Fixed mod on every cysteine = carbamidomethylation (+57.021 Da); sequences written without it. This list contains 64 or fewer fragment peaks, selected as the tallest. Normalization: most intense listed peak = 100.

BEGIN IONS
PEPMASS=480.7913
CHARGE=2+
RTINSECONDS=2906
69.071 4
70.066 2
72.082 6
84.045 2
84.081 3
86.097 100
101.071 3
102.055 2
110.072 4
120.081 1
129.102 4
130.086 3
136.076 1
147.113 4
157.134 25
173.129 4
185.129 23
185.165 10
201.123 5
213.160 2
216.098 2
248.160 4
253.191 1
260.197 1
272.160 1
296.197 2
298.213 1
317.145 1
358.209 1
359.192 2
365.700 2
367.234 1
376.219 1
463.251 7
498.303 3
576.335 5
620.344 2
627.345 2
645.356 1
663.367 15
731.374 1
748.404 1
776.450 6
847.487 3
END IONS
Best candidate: IAISLSQTK [0.99]
Mods: none
Chemical formula: C42H77N11O14
Calculated mass: 959.5651 Da
Protein's organism: Dicentrarchus labrax
Measured neutral mass: 959.568 Da
Stretches of unproven order: none
Identified fragments: {"Imm-Q-NH3": 84.045, "Imm-K-NH3": 84.081, "Imm-L/I": 86.097, "Imm-Q": 101.071, "y1-H2O+": 129.102, "y1-NH3+": 130.086, "y1+": 147.113, "a2+": 157.134, "int(IS-CO)": 173.129, "b2+": 185.129, "int(IS)": 201.123, "int(SQ)": 216.098, "y2+": 248.160, "int(AIS)": 272.160, "b3+": 298.213, "int(SQT)": 317.145, "y3-H2O+": 358.209, "y3-NH3+": 359.192, "b4-H2O+": 367.234, "y3+": 376.219, "y4+": 463.251, "y5+": 576.335, "y6-H2O+": 645.356, "y6+": 663.367, "y7+": 776.450, "y8+": 847.487}

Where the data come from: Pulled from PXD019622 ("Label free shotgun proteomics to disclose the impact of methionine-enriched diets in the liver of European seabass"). The material is from Dicentrarchus labrax. Conditions of this sample: material: liver; time: 85 days of feeding. Protein digestion was performed with trypsin. Instrument: Q Exactive.